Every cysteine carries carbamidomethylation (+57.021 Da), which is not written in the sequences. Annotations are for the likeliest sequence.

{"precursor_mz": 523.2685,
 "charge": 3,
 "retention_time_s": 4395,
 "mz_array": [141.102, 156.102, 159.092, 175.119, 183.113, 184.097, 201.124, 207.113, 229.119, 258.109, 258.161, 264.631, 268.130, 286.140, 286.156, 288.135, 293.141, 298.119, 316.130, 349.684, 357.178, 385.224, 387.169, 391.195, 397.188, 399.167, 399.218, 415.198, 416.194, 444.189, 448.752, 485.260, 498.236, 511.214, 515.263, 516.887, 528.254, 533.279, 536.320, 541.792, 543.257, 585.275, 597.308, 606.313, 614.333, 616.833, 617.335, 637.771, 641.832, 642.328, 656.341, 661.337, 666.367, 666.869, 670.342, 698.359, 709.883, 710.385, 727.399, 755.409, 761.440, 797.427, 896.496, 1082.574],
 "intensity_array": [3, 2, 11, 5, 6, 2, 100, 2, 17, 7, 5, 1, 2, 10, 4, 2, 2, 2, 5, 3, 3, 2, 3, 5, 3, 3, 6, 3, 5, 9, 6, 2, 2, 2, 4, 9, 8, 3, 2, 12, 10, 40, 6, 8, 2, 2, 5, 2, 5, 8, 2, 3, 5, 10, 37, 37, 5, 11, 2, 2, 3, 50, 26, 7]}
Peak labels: y1 (175.119) | y3 (391.195) | y4 (528.254) | y4^2+ (264.631) | y5 (585.275) | y5^2+ (293.141) | y6 (698.359) | y6^2+ (349.684) | y7 (797.427) | y7^2+ (399.218) | y8 (896.496) | y8^2+ (448.752) | y9 (1082.574) | y9^2+ (541.792) | y10^2+ (606.313) | y11^2+ (641.832) | y12^2+ (670.342) | b2 (229.119) | b3 (286.140) | b4 (357.178) | y9-NH3^2+ (533.279) | y10-H2O^2+ (597.308) | y12-H2O^2+ (661.337) | b3-H2O (268.130) | a2 (201.124) | internal GAE (258.109) | internal WV-CO (258.161) | internal WV (286.156) | internal EW-CO (288.135) | internal EW-H2O (298.119) | internal EW (316.130) | internal WVV (385.224) | internal AEW (387.169) | internal EWV-H2O (397.188) | internal EWV (415.198) | internal GAEW (444.189) | imm W (159.092)
Possible identities:
- DLGAEWVVLGHSER | firm
Formula: C69H106N20O22
Explained intensity: 80%
Bond coverage: 11 of 13
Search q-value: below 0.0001
Precursor neutral mass: 1566.784 Da
Order not shown by the fragments: D1-L2, S12-E13

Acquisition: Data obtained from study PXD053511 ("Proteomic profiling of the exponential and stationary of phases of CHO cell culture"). The sample was prepared from Cricetulus griseus. Experimental condition: strain: CHO-K1GS (non-antibody producing); material: cell pellet; medium: CD FortiCHO with 4 mM L-glutamine; treatment: cycloheximide before harvest; dose: 100 µg/ml for 5 min; time: 96 h (exponential phase). The protease used was trypsin. The mass spectrometer used was Orbitrap Eclipse, with HCD as the fragmentation method.